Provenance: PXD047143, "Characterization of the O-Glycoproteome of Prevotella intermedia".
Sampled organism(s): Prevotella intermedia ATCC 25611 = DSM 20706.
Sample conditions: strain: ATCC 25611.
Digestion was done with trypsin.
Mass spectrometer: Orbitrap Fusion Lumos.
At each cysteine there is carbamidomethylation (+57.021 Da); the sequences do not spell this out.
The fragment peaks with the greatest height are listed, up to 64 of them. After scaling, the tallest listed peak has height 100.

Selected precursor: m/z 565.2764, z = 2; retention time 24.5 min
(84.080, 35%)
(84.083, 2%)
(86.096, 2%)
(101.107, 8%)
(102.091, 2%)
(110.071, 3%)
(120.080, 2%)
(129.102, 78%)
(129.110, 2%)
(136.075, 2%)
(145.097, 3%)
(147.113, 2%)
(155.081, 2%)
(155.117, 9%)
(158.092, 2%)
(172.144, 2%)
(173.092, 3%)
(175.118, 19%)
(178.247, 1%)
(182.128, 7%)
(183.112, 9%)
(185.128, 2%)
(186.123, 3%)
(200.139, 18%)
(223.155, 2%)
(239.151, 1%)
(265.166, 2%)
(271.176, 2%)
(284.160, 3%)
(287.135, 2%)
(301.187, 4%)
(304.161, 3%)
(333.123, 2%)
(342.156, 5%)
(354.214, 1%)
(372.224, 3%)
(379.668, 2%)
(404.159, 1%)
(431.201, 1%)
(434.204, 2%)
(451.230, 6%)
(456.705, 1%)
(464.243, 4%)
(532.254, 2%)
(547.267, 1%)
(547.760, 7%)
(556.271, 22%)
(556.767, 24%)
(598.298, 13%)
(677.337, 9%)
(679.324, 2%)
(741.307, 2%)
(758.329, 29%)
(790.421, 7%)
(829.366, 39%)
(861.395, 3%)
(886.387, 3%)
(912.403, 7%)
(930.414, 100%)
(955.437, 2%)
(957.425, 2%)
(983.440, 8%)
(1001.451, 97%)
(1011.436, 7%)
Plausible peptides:
#1 KATACFFER: high, 99%
Modified residues: only the fixed ones
Molecular formula: C50H76N14O14S
Backbone bonds with an ion: 8 of 8
Residues the ladder does not order: none
Fragment matches: 175.118 -> y(1) | 304.161 -> y(2) | 451.230 -> y(3) | 598.298 -> y(4) | 758.329 -> y(5) | 379.668 -> y(5)++ | 829.366 -> y(6) | 930.414 -> y(7) | 1001.451 -> y(8) | 200.139 -> b(2) | 301.187 -> b(3) | 372.224 -> b(4) | 532.254 -> b(5) | 679.324 -> b(6) | 955.437 -> b(8) | 158.092 -> y(1)-NH3 | 287.135 -> y(2)-NH3 | 434.204 -> y(3)-NH3 | 741.307 -> y(5)-NH3 | 912.403 -> y(7)-H2O | 456.705 -> y(7)-H2O++ | 983.440 -> y(8)-H2O | 182.128 -> b(2)-H2O | 183.112 -> b(2)-NH3 | 284.160 -> b(3)-NH3 | 354.214 -> b(4)-H2O | 101.107 -> a(1) | 172.144 -> a(2) | 556.271 -> prec-H2O++ | 556.767 -> prec-NH3++ | 145.097 -> AT-CO internal | 155.081 -> AT-H2O internal | 173.092 -> AT internal | 333.123 -> TAC internal | 404.159 -> ATAC internal | 84.080 -> Imm-K-NH3 | 120.080 -> Imm-F